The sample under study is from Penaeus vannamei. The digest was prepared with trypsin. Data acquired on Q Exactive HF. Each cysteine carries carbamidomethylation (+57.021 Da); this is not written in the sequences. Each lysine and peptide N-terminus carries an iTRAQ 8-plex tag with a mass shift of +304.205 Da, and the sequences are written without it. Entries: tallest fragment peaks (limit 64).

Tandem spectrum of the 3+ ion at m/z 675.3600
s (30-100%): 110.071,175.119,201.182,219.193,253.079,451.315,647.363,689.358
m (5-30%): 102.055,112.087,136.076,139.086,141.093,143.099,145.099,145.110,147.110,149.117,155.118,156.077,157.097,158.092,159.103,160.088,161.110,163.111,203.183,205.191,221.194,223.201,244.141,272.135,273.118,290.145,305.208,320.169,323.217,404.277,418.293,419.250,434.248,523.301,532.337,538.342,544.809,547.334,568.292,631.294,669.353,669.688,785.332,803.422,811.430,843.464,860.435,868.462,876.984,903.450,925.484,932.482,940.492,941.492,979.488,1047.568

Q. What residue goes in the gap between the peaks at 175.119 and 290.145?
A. Taking the difference yields 115.026, in agreement with asparagine (N) with deamidation, residue mass 115.027.

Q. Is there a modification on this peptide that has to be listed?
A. Yes, the peptide carries deamidation on N13.

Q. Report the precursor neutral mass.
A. Evaluating 3 × (m/z − 1.00728) gives 2023.058 Da.

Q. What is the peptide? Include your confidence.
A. NLDIERPTYTNLN(+0.98)R (0.98)

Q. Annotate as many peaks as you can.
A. y1 at 175.119, y2 at 290.145, y8 at 979.488, y9++ at 568.292, y11++ at 689.358, y13++ at 803.422, b1 at 419.250, b2 at 532.337, b3 at 647.363, b6++ at 523.301, b11++ at 811.430, b13++ at 925.484, y1-NH3 at 158.092, y2-H2O at 272.135, y2-NH3 at 273.118, parent-H2O+++ at 669.353, parent-NH3+++ at 669.688, Imm-E at 102.055, Imm-R-NH3 at 112.087, Imm-Y at 136.076

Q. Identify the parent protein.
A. Tubulin alpha chain (C7M84_010678, A0A423T3I5), residues 215 to 228; the same sequence is also encoded elsewhere (other genes: 4).

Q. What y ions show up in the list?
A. y1, y2, y8, y9, y11 and y13.

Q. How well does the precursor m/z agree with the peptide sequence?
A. Expected m/z 675.3620; deviation -2.9 ppm.

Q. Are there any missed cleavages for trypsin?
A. None.